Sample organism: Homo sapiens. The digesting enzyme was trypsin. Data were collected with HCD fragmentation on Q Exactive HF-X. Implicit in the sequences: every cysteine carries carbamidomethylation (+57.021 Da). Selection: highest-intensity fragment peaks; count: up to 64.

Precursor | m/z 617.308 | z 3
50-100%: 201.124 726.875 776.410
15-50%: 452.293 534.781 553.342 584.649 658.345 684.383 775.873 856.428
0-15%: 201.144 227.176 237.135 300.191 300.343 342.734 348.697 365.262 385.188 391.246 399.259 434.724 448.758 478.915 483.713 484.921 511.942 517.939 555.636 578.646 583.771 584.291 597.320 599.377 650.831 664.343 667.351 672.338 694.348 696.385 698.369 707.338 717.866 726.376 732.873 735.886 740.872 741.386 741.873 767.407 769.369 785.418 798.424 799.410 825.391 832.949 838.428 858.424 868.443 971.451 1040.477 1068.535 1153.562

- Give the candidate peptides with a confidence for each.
  SLVHR[Label:13C(6)]LS[Phospho]DGDMTSALR[Label:13C(6)], probability 99%

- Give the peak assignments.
    776.410 y14-H3PO4++
  726.875 y13-H3PO4++
  201.124 b2
  553.342 y5
  684.383 y6
  452.293 y4
  856.428 y8
  658.345 y12-H3PO4++
  775.873 y13++
  584.649 prec-H3PO4+++
  534.781 b10-H3PO4++
  825.391 y14++
  300.191 b3
  583.771 b10++
  971.451 y9
  1040.477 y10-H3PO4
  1153.562 y11-H3PO4
  799.410 y7
  365.262 y3
  237.135 internal VH
  448.758 b8-H3PO4++
  399.259 internal VHR[Label:13C(6)]
  599.377 b5
  707.338 y12++
  667.351 y6-NH3
  832.949 y15-H3PO4++
  694.348 b13-H3PO4++
  650.831 b12-H3PO4++
  838.428 y8-H2O
  391.246 b7-H3PO4++

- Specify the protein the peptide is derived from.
  ATR-interacting protein (ATRIP, Q8WXE1), residues 512 to 527.

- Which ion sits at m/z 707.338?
  The identity of the m/z 707.338 peak is y12++: the last 12 residues (RLSDGDMTSALR), charge 2+.

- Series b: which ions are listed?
  b2, b3, b5 and b10.